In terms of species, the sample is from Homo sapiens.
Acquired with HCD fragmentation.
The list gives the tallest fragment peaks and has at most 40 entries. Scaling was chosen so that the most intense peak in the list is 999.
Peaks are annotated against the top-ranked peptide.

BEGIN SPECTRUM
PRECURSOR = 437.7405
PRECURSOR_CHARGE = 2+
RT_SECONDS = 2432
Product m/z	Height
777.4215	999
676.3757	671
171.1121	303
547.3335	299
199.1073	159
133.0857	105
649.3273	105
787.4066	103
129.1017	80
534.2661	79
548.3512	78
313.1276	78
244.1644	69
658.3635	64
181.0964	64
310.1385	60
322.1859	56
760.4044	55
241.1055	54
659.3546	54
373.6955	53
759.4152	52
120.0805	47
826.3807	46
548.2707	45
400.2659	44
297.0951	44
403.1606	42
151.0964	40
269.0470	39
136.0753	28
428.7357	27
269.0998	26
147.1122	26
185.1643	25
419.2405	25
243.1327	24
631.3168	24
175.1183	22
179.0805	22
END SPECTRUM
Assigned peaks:
147.1122 y1+ +K
244.1644 y2+ +P
400.2659 y3+ +R
547.3335 y4+ +F
676.3757 y5+ +E
777.4215 y6+ +T
199.1073 b2+ +PT
631.3168 b5+ +EFR
129.1017 y1-H2O+
658.3635 y5-H2O+
659.3546 y5-NH3+
759.4152 y6-H2O+
181.0964 b2-H2O+
310.1385 b3-H2O+
171.1121 a2+
428.7357 precursor-H2O++
534.2661 int. TEFR
120.0805 F immonium
Best candidate: PTEFRPK 99%
Molecular formula: C40H63N11O11 | Calculated monoisotopic mass: 873.4709 Da | Error: -5.0 ppm | Intensity explained: 74% | Cleavages seen: 6 of 6 | Organism: Homo sapiens